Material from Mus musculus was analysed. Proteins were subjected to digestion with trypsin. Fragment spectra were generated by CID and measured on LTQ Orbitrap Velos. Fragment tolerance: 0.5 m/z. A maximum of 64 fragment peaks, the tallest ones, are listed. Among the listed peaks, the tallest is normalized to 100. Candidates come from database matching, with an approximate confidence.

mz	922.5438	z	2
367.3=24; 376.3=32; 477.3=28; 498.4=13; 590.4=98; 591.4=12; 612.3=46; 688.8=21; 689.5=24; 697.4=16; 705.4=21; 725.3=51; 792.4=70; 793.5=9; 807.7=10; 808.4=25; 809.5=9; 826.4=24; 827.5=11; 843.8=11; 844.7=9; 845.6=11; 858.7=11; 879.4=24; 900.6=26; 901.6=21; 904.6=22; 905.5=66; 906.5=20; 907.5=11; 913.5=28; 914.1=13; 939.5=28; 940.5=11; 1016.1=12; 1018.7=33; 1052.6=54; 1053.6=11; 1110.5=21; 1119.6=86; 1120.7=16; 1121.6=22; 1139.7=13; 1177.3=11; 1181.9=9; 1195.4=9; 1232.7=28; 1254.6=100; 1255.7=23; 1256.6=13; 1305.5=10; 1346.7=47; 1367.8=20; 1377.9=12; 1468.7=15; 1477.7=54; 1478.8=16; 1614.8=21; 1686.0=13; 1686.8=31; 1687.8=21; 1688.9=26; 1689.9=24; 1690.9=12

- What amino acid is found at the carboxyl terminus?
  Lysine (K)

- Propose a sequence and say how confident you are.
  (tmt)-HMNITLLSDITK(tmt)
Est. probability: 99%

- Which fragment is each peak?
  - 1254.6: b9
- 590.4: y3
- 1119.6: y8
- 792.4: y5
- 905.5: y6
- 1477.7: y11
- 1052.6: b7
- 725.3: b4
- 1346.7: y10
- 612.3: b3
- 1018.7: y7
- 376.3: y1
- 939.5: b6
- 913.5: precursor-18^2
- 477.3: y2
- 1232.7: y9
- 808.4: b5-18
- 826.4: b5
- 367.3: b1
- 1255.7: b9 iso1
- 1121.6: b8-18
- 705.4: y4
- 1367.8: b10
- 906.5: y6 iso1
- 697.4: a4
- 1478.8: y11 iso1
- 1120.7: y8 iso1
- 1468.7: b11
- 1139.7: b8
- 591.4: y3 iso1
- 827.5: b5 iso1
- 940.5: b6 iso1
- 1053.6: b7 iso1
- 793.5: y5 iso1